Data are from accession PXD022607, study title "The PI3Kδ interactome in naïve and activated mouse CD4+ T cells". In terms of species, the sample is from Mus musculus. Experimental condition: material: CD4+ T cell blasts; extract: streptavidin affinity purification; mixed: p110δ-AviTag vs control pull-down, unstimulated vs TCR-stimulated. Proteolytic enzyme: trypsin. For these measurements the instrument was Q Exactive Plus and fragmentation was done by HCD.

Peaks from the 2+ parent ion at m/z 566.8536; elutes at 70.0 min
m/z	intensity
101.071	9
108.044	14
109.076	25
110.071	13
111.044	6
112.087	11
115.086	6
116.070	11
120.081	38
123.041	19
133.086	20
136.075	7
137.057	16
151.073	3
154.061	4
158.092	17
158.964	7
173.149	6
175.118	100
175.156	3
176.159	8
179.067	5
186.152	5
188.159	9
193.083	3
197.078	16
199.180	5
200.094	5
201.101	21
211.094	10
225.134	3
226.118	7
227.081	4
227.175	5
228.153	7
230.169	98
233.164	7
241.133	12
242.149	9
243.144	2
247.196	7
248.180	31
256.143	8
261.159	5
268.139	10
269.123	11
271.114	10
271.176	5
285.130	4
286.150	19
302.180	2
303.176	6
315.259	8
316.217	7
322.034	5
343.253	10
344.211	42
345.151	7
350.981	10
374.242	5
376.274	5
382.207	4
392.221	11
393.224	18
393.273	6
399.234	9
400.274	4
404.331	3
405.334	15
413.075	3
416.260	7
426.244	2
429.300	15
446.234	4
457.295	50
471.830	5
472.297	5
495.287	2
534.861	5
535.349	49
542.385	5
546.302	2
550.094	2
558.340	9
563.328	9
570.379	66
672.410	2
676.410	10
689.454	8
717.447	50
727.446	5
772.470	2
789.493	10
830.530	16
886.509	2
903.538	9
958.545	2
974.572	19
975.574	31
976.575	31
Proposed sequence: [TMT6plex]-NLLFLQR
Conf.: toss-up, 50%
Other candidates: [TMT6plex]-NILFLQR, toss-up, 50%
The sequence fits with Ile and with Leu.
Neutral mass: 1131.693 Da
Annotated peaks, assuming the first: Imm-Q at 101.071 | Imm-R-NH3 at 112.087 | Imm-F at 120.081 | y1-NH3 at 158.092 | y1 at 175.118 | whole tag at 230.169 | y2-NH3 at 286.150 | y2 at 303.176 | a1 at 316.217 | b1 at 344.211 | LLF internal at 374.242 | y3-NH3 at 399.234 | y3 at 416.260 | a2 at 429.300 | b2 at 457.295 | a3 at 542.385 | y4-NH3 at 546.302 | precursor-NH3^2 at 558.340 | y4 at 563.328 | b3 at 570.379 | y5 at 676.410 | a4 at 689.454 | b4 at 717.447 | y6-NH3 at 772.470 | y6 at 789.493 | b5 at 830.530